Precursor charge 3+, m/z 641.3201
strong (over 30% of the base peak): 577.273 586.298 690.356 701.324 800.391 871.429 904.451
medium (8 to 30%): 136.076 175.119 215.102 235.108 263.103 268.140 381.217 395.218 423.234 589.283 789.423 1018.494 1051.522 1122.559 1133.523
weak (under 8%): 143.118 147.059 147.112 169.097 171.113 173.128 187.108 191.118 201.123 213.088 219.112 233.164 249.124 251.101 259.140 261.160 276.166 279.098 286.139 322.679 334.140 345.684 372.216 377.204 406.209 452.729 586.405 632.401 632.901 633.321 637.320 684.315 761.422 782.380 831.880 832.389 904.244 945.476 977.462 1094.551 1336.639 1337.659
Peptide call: (pyro)-QRPPDLVDFAVDYFTR, probability 99%
PTMs: cyclisation to pyroglutamate on the N-terminus; Formula: C89H128N22O26; Calculated mass: 1920.9370 Da; Precursor mass error: +0.8 ppm; Matched intensity: 87%; Backbone bonds with an ion: 12 of 15; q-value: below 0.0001; Protein: cAMP-dependent protein kinase type II-alpha regulatory subunit (PRKAR2A, P00515); Location: 24-39; Order taken from the database: Q1-R2, P3-D5
Labelled peaks: [(136.076, "Y immonium"), (143.118, "int AV-CO"), (171.113, "int AV"), (175.119, "y1"), (187.108, "int VD-CO"), (191.118, "int FA-CO"), (213.088, "int PD"), (215.102, "int VD"), (219.112, "int FA"), (235.108, "int DF-CO"), (249.124, "int FT"), (251.101, "int DY-CO"), (259.140, "y2-NH3"), (263.103, "int DF"), (268.140, "b2"), (276.166, "y2"), (279.098, "int DY"), (286.139, "int AVD"), (334.140, "int DFA"), (345.684, "b6^2"), (395.218, "b7^2"), (406.209, "y3-NH3"), (423.234, "y3"), (452.729, "b8^2"), (577.273, "b5"), (586.298, "y4"), (637.320, "int PPDLVD"), (690.356, "b6"), (701.324, "y5"), (782.380, "y6-H2O"), (789.423, "b7"), (800.391, "y6"), (871.429, "y7"), (904.451, "b8"), (1018.494, "y8"), (1051.522, "b9"), (1122.559, "b10"), (1133.523, "y9"), (1336.639, "b12")]
Further peaks fit a co-eluting peptide: LFTFHADIC(pam)TLPDTEK (3+, m/z 641.31): y1 147.112, b2 261.160, y3 377.204, y5 589.283, b8 945.476, y8 977.462

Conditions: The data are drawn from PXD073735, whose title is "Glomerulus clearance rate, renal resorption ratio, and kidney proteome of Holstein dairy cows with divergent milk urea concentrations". Species sampled: Bos taurus. Conditions of this sample: strain: German Holstein; material: kidney cortex and medulla; medium: total mixed ration, 15% crude protein. Protein cleavage by trypsin. These spectra were measured on Q Exactive HF.